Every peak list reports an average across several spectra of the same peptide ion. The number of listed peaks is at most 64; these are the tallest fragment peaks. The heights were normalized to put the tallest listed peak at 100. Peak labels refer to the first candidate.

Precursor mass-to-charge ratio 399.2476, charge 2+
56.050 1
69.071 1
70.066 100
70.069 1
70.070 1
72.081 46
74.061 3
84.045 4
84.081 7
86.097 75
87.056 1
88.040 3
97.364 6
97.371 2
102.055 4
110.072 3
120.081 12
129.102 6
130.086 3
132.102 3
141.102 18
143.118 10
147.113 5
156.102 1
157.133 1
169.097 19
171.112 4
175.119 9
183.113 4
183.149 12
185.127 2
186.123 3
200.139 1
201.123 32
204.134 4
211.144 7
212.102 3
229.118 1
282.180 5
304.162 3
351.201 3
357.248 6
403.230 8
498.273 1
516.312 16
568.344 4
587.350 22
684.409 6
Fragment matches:
P immonium: 70.07
V immonium: 72.08
E-H2O immonium: 84.05
L/I immonium: 86.10
E immonium: 102.06
int(PA-CO): 141.10
int(AL-CO): 157.13
int(PA): 169.10
y1: 175.12
a2: 183.15
int(AL): 185.13
int(VE-CO): 201.12
b2: 211.14
int(VE): 229.12
b3: 282.18
y2: 304.16
y3: 403.23
y4: 516.31
y5: 587.35
y6: 684.41
Match: LPALVER
Estimated probability: 99%
Elemental formula: C36H64N10O10
Calculated monoisotopic mass: 796.4807 Da
Matched intensity: 79%
Bonds covered: 6 of 6
From protein: Flagellum-specific ATP synthase (fliI, P52612)
Protein positions: 305-311
Residues the ladder does not order: none

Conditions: Biological source: Escherichia coli. Peptides were fragmented with HCD.